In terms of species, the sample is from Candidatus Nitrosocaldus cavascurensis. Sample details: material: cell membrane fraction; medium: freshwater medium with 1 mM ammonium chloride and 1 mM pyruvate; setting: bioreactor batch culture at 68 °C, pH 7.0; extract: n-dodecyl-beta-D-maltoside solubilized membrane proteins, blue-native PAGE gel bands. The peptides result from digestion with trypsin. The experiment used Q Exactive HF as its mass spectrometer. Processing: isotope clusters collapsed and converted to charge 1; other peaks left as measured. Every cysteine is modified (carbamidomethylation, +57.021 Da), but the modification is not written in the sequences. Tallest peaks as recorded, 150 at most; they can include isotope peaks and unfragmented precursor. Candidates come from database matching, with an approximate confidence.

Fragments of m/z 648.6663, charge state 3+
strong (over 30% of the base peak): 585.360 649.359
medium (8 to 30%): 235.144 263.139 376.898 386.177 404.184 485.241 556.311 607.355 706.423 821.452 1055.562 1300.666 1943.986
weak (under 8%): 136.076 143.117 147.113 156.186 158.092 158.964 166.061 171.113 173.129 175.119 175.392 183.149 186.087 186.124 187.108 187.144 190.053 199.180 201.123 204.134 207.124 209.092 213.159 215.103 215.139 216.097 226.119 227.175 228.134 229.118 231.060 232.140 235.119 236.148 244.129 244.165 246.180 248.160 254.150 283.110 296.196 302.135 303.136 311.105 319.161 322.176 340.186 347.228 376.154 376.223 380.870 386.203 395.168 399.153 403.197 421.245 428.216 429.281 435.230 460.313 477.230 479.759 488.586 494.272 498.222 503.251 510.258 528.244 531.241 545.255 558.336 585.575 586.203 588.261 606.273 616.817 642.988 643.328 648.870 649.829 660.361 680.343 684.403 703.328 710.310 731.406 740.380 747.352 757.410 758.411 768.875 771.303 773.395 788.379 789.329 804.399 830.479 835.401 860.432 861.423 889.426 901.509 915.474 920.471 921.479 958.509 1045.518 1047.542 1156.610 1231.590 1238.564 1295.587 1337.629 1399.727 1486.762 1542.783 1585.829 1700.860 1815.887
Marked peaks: y1 +R at 175.119, y2 +G at 232.140, y4 +YV at 494.272, y5 +I at 607.355, y6 +V at 706.423, y7 +D at 821.452, y8 +H at 958.509, y8++ at 479.759, y9 +P at 1055.562, y10 +T at 1156.610, y12 +GS at 1300.666, y13 +V at 1399.727, y14 +S at 1486.762, y15 +V at 1585.829, y16 +D at 1700.860, y17 +N(deam) at 1815.887, b2 +KN(deam) at 244.129, b5 +DVS at 545.255, b8 +VGS at 788.379, b9 +T at 889.426, b12 +PHD at 1238.564, b13 +V at 1337.629, y1-NH3 at 158.092, b2-H2O at 226.119, b8-NH3++ at 386.177, prec-NH3+++ at 642.988, prec at 1943.986, int. DVS at 302.135, int. VIY at 376.223, imm(Y) at 136.076, prec-NH3+++ isotope at 643.328
Candidate: KN(deam)DVSVGSTPHDVIYVGR 0.95
Mods: deamidation on N2
Precursor error: +1.1 ppm
Explained intensity: 31%
Cleavages seen: 15 of 17
Protein: Poly(3-hydroxyalkanoate) polymerase subunit PhaC (phaC, A0A2K5ASV6)
Residues: 31-48
Taxon: Candidatus Nitrosocaldus
Measured neutral mass: 1942.977 Da
Order taken from the database: G7-S8, Y15-V16